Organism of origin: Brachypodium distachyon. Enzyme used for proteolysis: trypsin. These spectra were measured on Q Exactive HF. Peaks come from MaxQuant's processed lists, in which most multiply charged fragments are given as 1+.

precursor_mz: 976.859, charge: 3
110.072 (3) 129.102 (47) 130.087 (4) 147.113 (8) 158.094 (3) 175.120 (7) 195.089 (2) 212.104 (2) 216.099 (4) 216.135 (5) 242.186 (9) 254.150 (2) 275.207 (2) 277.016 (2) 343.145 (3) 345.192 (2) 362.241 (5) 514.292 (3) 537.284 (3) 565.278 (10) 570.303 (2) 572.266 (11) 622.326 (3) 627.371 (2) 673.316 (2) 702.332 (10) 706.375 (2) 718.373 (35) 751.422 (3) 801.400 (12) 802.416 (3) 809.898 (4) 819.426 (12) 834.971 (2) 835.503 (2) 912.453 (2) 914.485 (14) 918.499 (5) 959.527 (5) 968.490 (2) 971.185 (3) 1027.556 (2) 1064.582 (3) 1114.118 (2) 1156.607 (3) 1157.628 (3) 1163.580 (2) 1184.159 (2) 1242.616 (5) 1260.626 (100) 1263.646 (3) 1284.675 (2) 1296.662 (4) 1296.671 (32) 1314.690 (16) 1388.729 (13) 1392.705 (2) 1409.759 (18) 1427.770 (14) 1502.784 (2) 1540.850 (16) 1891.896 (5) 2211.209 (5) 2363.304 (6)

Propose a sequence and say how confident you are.
ALNEHHVLLEGTLLKPNMVTPGSDSKK 99%

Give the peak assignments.
110.072 is H immonium; 129.102 is y1-H2O; 130.087 is y1-NH3; 147.113 is y1; 212.104 is PN internal; 216.135 is SK internal; 242.186 is LK internal; 275.207 is y2; 343.145 is PNM internal; 362.241 is y3; 514.292 is b9++; 565.278 is b5; 570.303 is b10-NH3++; 572.266 is PGSDSK internal; 702.332 is b6; 718.373 is y7; 801.400 is b7; 819.426 is y8; 834.971 is b15++; 914.485 is b8; 918.499 is y9; 971.185 is parent-NH3+++; 1027.556 is b9; 1064.582 is y20++; 1114.118 is y21++; 1156.607 is b10; 1163.580 is y11; 1242.616 is y12-H2O; 1260.626 is y12; 1296.671 is b12-H2O; 1314.690 is b12; 1388.729 is y13; 1409.759 is b13-H2O; 1427.770 is b13; 1540.850 is b14; 2211.209 is b20

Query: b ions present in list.
b5, b6, b7, b8, b9, b10, b12, b13, b14, b15 and b20.